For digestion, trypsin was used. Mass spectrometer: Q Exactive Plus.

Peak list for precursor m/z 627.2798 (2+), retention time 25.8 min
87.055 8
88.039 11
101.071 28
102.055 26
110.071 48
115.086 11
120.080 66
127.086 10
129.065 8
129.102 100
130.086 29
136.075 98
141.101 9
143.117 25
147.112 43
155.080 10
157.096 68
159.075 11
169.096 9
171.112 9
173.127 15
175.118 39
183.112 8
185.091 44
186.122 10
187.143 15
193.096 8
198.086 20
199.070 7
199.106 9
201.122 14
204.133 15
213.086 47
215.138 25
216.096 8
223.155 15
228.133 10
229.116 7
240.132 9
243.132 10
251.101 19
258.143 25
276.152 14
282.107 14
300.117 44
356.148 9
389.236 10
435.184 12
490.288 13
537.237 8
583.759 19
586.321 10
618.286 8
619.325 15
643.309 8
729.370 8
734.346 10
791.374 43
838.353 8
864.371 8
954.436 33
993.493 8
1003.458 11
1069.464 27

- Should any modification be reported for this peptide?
  No, nothing to report.

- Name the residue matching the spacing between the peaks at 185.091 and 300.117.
  The separation is 115.026, consistent with aspartate (D) at residue mass 115.027.

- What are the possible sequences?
  SPDYGDETLEK
Posterior probability: 99%

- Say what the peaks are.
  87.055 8 ?
88.039 11 imm D
101.071 28 ?
102.055 26 imm E
110.071 48 ?
115.086 11 ?
120.080 66 ?
127.086 10 ?
129.065 8 ?
129.102 100 y1-H2O
130.086 29 y1-NH3
136.075 98 imm Y
141.101 9 ?
143.117 25 ?
147.112 43 y1
155.080 10 ?
157.096 68 a2
159.075 11 ?
169.096 9 ?
171.112 9 ?
173.127 15 ?
175.118 39 ?
183.112 8 ?
185.091 44 b2
186.122 10 ?
187.143 15 int. TL-CO
193.096 8 ?
198.086 20 ?
199.070 7 ?
199.106 9 ?
201.122 14 ?
204.133 15 ?
213.086 47 int. PD
215.138 25 int. TL
216.096 8 ?
223.155 15 ?
228.133 10 ?
229.116 7 ?
240.132 9 ?
243.132 10 int. LE
251.101 19 ?
258.143 25 y2-H2O
276.152 14 y2
282.107 14 b3-H2O
300.117 44 b3
356.148 9 ?
389.236 10 y3
435.184 12 ?
490.288 13 y4
537.237 8 ?
583.759 19 y10(2+)
586.321 10 ?
618.286 8 ?
619.325 15 y5
643.309 8 ?
729.370 8 ?
734.346 10 y6
791.374 43 y7
838.353 8 ?
864.371 8 ?
954.436 33 y8
993.493 8 ?
1003.458 11 ?
1069.464 27 y9

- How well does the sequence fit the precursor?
  The mass error is -0.7 ppm, as the calculated m/z is 627.2802.